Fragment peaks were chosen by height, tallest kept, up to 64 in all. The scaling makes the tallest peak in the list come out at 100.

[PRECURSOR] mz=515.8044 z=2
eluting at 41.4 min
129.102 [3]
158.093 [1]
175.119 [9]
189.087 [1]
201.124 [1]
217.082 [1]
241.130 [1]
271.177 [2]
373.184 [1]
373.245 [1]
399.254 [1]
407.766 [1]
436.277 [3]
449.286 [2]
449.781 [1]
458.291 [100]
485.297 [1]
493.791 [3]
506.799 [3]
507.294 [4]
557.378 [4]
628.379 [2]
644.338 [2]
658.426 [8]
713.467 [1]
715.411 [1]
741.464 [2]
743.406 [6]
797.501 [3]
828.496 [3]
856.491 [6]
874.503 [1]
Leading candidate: DTRTGLVLR
Confidence: confident
Lower-ranked matches: none close
Elemental formula: C43H79N15O14
Monoisotopic mass: 1029.5931 Da
Precursor mass error: +1.1 ppm
Matched intensity: 89%
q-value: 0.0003
Protein match: WD repeat-containing protein 81 (WDR81, Q562E7)
Position in protein: 1814-1822
Protein's organism: Homo sapiens
Order taken from the database: G5-L6
Fragment annotation: y8++ = 458.291 | y1+ = 175.119 | y6+ = 658.426 | b7+ = 743.406 | b8+ = 856.491 | precursor-NH3++ = 507.294 | y5+ = 557.378 | precursor-H2O++ = 506.799 | y7-NH3+ = 797.501 | a8+ = 828.496 | b6+ = 644.338 | y2-NH3+ = 271.177 | y8-H2O++ = 449.286 | y7-NH3++ = 399.254 | y8-NH3++ = 449.781 | a7+ = 715.411 | y1-NH3+ = 158.093 | a2+ = 189.087 | y7++ = 407.766 | b2+ = 217.082 | b3+ = 373.184

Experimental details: Taxon: Homo sapiens. Conditions of this sample: extract: HLA-I bound peptides (immunoprecipitation). Digestion protocol: none (no protease). Precursors were fragmented using HCD; instrument: Orbitrap Fusion Lumos.